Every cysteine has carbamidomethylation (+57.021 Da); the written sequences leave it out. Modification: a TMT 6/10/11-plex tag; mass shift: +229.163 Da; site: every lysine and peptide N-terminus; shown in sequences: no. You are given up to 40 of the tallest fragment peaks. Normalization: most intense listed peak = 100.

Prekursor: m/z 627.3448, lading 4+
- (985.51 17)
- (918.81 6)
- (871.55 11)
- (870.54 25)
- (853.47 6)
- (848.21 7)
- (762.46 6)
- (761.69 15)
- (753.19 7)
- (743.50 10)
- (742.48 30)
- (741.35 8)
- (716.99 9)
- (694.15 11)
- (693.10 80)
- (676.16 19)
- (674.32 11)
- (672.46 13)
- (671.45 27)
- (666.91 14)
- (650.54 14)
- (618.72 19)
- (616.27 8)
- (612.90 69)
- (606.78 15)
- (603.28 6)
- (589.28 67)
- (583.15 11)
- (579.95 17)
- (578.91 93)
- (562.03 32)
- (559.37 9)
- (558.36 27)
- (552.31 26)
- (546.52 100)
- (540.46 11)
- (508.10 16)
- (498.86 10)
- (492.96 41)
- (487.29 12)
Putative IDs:
1) RIVITGDGDIDHDQALAQAIR: 99%
Modifications: only the fixed ones
Elemental formula: C104[13C]4H181N32[15N]O35
Monoisotopic mass: 2505.3502 Da
Mass error: -0.1 ppm
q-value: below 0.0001
Measured neutral mass: 2505.350 Da
Order not fixed by the main ion series: R1-T5, G6-D7, G8-D9, I10-D11, Q18-R21
Peak labels:
* 487.29 = y4
* 492.96 = b7^2
* 546.52 = b13^3 or y15^3
* 558.36 = y5
* 559.37 = y5 13C
* 562.03 = y10^2
* 578.91 = b9^2
* 589.28 = b14^3
* 612.90 = b15^3
* 671.45 = y6
* 672.46 = y6 13C
* 676.16 = y12^2
* 693.10 = b11^2
* 742.48 = y7
* 743.50 = y7 13C
* 761.69 = b12^2 or y14^2
* 848.21 = y16^2
* 853.47 = y8-17
* 870.54 = y8
* 871.55 = y8 13C
* 918.81 = b15^2
* 985.51 = y9

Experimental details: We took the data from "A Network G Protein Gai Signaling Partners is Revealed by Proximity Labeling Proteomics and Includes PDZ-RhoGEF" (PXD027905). The sample originates from Homo sapiens. For digestion, trypsin was used. Fragment spectra were generated by CID and measured on Orbitrap Fusion. Fragments were measured at unit resolution, so match them within 0.5 m/z.